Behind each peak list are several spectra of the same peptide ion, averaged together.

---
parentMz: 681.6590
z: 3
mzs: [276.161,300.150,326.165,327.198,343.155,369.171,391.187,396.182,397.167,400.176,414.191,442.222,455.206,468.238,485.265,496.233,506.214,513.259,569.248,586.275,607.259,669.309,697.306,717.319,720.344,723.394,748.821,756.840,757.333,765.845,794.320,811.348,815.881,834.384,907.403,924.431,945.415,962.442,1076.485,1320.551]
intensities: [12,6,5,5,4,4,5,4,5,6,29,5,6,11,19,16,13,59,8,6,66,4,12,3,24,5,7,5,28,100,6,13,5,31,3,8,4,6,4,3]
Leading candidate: ADLNVPLDENQNITDDTR
How sure: 99%
Alternatives: none in contention
PTMs: none; Chemical formula: C83H135N25O35; Calculated mass: 2041.9552 Da
Marked peaks: y2 at 276.16 | b3 at 300.15 | internal-PLD at 326.17 | internal-LNV at 327.20 | internal-DLN at 343.16 | y3 at 391.19 | b4-18 at 396.18 | b4-17 at 397.17 | b4 at 414.19 | internal-DLNV at 442.22 | internal-PLDE at 455.21 | a5 at 485.27 | b5-17 at 496.23 | y4 at 506.21 | b5 at 513.26 | internal-PLDEN at 569.25 | y5 at 607.26 | internal-PLDENQ at 697.31 | y12^2 at 717.32 | y6 at 720.34 | b7 at 723.39 | y13-18^2 at 756.84 | y13-17^2 at 757.33 | y13^2 at 765.85 | y7 at 834.38 | y8-17 at 945.42 | y8 at 962.44 | y9 at 1076.49 | y11 at 1320.55

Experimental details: Source organism: Zea mays. Ions fragmented via CID.